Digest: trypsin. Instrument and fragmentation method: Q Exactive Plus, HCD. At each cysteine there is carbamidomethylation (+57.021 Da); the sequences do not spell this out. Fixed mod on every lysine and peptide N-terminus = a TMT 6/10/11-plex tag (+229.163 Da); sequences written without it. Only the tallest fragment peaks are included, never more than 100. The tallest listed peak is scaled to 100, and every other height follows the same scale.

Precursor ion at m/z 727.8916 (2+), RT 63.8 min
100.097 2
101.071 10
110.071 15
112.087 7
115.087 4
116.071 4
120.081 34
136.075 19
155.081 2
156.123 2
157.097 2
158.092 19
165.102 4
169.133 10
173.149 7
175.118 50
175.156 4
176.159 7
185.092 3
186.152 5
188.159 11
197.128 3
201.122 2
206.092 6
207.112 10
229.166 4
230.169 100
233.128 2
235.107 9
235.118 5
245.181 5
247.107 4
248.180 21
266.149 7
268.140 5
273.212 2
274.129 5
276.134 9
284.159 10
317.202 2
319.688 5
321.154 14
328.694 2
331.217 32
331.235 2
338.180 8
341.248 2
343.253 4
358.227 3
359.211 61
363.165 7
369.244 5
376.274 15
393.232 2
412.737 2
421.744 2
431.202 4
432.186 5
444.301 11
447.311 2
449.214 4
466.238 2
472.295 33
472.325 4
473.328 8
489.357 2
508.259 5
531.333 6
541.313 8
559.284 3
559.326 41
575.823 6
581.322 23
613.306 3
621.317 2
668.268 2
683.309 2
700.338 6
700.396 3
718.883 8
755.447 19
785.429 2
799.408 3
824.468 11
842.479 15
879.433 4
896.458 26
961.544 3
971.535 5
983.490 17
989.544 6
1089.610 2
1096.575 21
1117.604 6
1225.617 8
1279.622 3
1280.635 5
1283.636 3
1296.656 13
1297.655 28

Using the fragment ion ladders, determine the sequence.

Charge 2+ and m/z 727.8916 put the neutral mass of the precursor at 1453.769 Da.

The y ions, taken from the C-terminus, build up from water plus a proton (19.018):
y1 175.118: +156.100 = R
y2 338.180: +163.062 = Y
y3 466.238: +128.058 = Q
y4 613.306: +147.068 = F
y5 700.338: +87.032 = S
y6 799.408: +99.070 = V
y7 896.458: +97.050 = P
y8 983.490: +87.032 = S
y9 1096.575: +113.085 = L/I
Difference between MH+ and the last y ion: 358.20 = E with the terminal +229.16

b series, read from the N-terminus, beginning at a proton (1.007):
b1 359.211: +358.204 = E with the terminal +229.16
b2 472.295: +113.084 = L/I
b3 559.326: +87.031 = S
b5 755.447: +196.121 = a gap that fits P + V (order open)
b6 842.479: +87.032 = S
b7 989.544: +147.065 = F
b8 1117.604: +128.060 = Q
Step from the last b ion to MH+ less water: 319.16 = a gap that fits R + Y (order open)

The matched peptide is ELSPVSFQYR, calculated mass 1453.777 Da. Telling L from I takes more than these masses.

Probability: 0.99
Annotated peaks: 175.118 y1; 338.180 y2; 466.238 y3; 613.306 y4; 700.338 y5; 799.408 y6; 896.458 y7; 983.490 y8; 1096.575 y9; 359.211 b1; 472.295 b2; 559.326 b3; 755.447 b5; 842.479 b6; 989.544 b7; 1117.604 b8; 158.092 y1-17; 321.154 y2-17; 449.214 y3-17; 683.309 y5-17; 879.433 y7-17; 541.313 b3-18; 824.468 b6-18; 971.535 b7-18; 331.217 a1; 444.301 a2; 531.333 a3; 1089.610 a8; 718.883 parent-18(2+); 157.097 internal-SP-28; 169.133 internal-PV-28; 185.092 internal-SP; 197.128 internal-PV; 201.122 internal-LS; 207.112 internal-SF-28; 235.107 internal-SF; 266.149 internal-SPV-18; 276.134 internal-FQ; 284.159 internal-SPV; 363.165 internal-SFQ; 559.284 internal-PVSFQ; 101.071 immonium Q; 112.087 immonium R-17; 120.081 immonium F; 136.075 immonium Y; 230.169 tag ion